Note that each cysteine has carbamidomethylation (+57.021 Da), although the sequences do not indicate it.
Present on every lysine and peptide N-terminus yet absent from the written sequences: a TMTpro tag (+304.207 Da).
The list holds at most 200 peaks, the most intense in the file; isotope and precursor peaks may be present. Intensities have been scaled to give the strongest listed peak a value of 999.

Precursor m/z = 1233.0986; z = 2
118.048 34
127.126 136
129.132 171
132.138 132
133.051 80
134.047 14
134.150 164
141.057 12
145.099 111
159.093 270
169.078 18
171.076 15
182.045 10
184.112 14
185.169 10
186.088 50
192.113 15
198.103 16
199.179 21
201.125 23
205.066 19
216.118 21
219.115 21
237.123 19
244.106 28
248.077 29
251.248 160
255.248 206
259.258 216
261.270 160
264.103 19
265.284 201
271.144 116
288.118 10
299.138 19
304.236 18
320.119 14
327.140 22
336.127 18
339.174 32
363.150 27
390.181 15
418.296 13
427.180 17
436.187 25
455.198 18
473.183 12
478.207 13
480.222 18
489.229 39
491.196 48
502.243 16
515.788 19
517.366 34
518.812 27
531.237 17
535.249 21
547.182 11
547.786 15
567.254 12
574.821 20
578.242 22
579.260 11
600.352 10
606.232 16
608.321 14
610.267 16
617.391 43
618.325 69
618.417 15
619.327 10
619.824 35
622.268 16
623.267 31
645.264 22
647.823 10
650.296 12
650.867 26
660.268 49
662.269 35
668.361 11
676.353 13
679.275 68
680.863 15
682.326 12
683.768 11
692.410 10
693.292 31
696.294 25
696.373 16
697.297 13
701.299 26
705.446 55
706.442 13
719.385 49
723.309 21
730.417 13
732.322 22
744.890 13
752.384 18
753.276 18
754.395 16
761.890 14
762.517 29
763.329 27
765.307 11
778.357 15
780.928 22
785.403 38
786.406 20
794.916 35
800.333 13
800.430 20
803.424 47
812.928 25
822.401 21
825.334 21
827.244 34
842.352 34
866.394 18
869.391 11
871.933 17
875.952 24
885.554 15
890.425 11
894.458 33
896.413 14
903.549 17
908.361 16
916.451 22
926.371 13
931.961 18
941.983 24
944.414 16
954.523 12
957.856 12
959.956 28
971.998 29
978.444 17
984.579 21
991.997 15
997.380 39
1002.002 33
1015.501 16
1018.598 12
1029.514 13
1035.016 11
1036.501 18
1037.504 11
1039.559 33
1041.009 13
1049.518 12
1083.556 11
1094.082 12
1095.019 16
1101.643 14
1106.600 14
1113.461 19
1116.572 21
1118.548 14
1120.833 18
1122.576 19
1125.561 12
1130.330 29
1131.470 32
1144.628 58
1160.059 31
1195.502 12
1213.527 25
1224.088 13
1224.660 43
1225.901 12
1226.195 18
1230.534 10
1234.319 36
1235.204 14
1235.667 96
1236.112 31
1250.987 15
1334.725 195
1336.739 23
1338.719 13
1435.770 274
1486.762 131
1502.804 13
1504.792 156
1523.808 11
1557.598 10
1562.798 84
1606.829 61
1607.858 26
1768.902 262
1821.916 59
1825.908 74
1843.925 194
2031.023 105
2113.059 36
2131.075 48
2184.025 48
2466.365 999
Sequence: LVTSPCCIVTSTYGWTANM (high)
Elemental formula: C101[13C]7H170N24[15N]2O33S3
Calculated mass: 2464.1761 Da
Mass error: +2.6 ppm
Bonds covered: 14 of 18
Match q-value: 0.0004
Stretches of unproven order: P5-C7, S11-T12, N18-M19
Marked peaks: 127.126 is reporter, 129.132 is reporter, 132.138 is reporter, 134.150 is reporter, 159.093 is immonium W, 264.103 is y2, 418.296 is b1, 436.187 is y4, 517.366 is b2, 618.417 is b3, 622.268 is y5, 662.269 is y6-NH3, 679.275 is y6, 705.446 is b4, 825.334 is y7-NH3, 842.352 is y7, 926.371 is y8-NH3, 1113.461 is y10-H2O, 1122.576 is b7, 1131.470 is y10, 1213.527 is y11-NH3, 1224.088 is prec-H2O++, 1230.534 is y11, 1235.667 is b8, 1334.725 is b9, 1435.770 is b10, 1504.792 is b11-H2O, 1768.902 is b13-H2O, 1825.908 is b14-H2O, 1843.925 is b14, 2113.059 is b16-H2O, 2131.075 is b16

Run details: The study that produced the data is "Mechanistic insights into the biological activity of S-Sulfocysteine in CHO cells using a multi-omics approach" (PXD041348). Sample source (organism): Cricetulus griseus. Sample conditions: run type: fraction series; strain: CHO-K1 GS; material: cells; extract: tryptic peptides, high pH reversed-phase fraction; fraction: fraction 4. Enzymatic digestion was performed using trypsin. Spectra from timsTOF Pro.